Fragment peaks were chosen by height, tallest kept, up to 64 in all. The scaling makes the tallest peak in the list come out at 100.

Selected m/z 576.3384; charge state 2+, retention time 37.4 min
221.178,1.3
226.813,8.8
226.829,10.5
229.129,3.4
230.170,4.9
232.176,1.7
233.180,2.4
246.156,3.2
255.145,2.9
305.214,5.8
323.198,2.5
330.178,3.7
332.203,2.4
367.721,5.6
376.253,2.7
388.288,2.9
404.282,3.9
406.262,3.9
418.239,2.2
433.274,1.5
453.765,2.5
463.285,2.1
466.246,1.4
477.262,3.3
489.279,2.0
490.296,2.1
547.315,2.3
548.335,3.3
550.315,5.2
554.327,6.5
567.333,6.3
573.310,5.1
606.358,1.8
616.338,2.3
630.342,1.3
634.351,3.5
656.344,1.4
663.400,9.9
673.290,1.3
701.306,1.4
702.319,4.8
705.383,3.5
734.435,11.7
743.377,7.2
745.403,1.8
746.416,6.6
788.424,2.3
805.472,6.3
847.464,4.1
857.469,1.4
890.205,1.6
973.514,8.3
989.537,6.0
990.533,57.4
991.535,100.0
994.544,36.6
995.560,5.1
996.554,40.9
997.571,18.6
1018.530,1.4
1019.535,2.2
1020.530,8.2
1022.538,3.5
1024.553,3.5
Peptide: [+304.2071]-TGSLAATAR
Estimated probability: 90%
Modifications: a TMTpro tag on the N-terminus
Elemental formula: C42[13C]7H87N13[15N]2O16
Calculated monoisotopic mass: 1150.6631 Da
Precursor error: -0.7 ppm
Intensity explained: 15%
Bond coverage: 7 of 8
Residues whose order the peaks leave open: A8-R9
Interpreted peaks: y2-17 at 229.129; y2 at 246.156; whole tag at 305.214; y3-17 at 330.178; b1 at 406.262; y4 at 418.239; b2 at 463.285; y5 at 489.279; b3 at 550.315; p-18^2 at 567.333; b4 at 663.400; b5 at 734.435; y8 at 746.416; b6 at 805.472
Further peaks fit a co-eluting peptide: [+304.2071]-AGGGSATLSM[+15.9949]GQAAAR (3+), giving b2 at 433.274; b3 at 490.296; b4 at 547.315; y6 at 573.310; b5 at 634.351; b6 at 705.383

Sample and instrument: Material from Bdellovibrio bacteriovorus HD100 was analysed. The sample: strain: HD100 and K-12 MG1655; material: cell pellet; genotype: wild type; medium: Ca/HEPES buffer. For digestion, trypsin was used. Instrument: Orbitrap Fusion Lumos.